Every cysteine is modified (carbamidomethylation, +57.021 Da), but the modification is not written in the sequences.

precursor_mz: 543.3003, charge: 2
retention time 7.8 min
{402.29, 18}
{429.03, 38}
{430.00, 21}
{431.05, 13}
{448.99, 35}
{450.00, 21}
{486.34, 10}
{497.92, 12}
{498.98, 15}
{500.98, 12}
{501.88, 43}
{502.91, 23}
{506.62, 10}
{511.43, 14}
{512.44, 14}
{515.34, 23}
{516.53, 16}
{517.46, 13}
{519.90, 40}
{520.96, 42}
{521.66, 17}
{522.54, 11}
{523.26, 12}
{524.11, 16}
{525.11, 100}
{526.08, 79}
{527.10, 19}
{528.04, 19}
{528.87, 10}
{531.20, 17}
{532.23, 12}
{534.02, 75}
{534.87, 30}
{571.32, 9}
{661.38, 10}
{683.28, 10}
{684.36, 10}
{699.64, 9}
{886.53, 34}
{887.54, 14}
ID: AQEELLVQR, probability 0.80
Fragment assignments:
mz,ion
402.29,y3
515.34,y4
534.02,prec-18^2
571.32,b5
684.36,b6
886.53,y7
887.54,y7 iso1

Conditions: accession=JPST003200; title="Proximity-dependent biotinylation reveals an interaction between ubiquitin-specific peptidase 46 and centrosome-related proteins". The sample derives from Mus musculus. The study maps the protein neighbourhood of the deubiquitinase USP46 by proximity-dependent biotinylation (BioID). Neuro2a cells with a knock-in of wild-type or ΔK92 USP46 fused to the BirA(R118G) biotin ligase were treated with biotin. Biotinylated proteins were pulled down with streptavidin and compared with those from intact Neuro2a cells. Experimental condition: strain: Neuro2a; material: cells; treatment: biotin; extract: streptavidin pull-down, SDS-PAGE gel slice, in-gel trypsin digest; method: nanoLC C18, LTQ-Orbitrap Velos Pro, data-dependent CID. Peptides were generated by digestion with trypsin. MS2 resolution: low (0.5 m/z tolerance).